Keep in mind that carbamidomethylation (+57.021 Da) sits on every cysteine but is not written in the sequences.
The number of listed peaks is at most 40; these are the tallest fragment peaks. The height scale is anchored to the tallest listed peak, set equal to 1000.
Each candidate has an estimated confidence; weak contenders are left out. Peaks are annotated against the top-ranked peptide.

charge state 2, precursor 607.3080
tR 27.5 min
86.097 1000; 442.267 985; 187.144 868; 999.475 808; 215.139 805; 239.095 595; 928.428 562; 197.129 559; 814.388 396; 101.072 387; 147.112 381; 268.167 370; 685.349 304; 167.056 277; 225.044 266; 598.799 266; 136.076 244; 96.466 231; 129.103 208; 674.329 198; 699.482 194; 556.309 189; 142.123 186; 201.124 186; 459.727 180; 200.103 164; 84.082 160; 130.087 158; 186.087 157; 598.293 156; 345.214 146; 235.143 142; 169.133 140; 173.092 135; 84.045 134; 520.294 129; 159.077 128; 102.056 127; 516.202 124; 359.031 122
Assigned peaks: imm. L/I at 86.097, y4+ at 442.267, a2+ at 187.144, y9+ at 999.475, b2+ at 215.139, y8+ at 928.428, b2-H2O+ at 197.129, y7+ at 814.388, y1+ at 147.112, b3-H2O+ at 268.167, y6+ at 685.349, prec-NH3++ at 598.799, y1-H2O+ at 129.103, y5+ at 556.309, imm. K-NH3 at 84.082, y1-NH3+ at 130.087, AN internal at 186.087, prec-H2O++ at 598.293, y3+ at 345.214, TA internal at 173.092, imm. E-H2O at 84.045, imm. E at 102.056
Candidate: LTANEENPPTK
Match confidence: almost certain, 99%
Monoisotopic mass: 1212.5986 Da | Mass error: +2.3 ppm | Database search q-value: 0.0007 | Protein: Pat-2 (WBGene00109467, A0A2A6BBB1) | Position in protein: 742-752 | Protein's organism: Pristionchus pacificus | Observed mass: 1212.601 Da | Order not shown by the fragments: L1-T2, P9-T10

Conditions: Organisms in this study: Caenorhabditis briggsae and Pristionchus pacificus. Sample conditions: material: whole animals (gravid adults); genotype: wild type; treatment: IgG control (rabbit IgG); time: adult; extract: immunoprecipitation. The proteins had been digested by trypsin. MS2 spectra: HCD, acquired on Q Exactive Plus.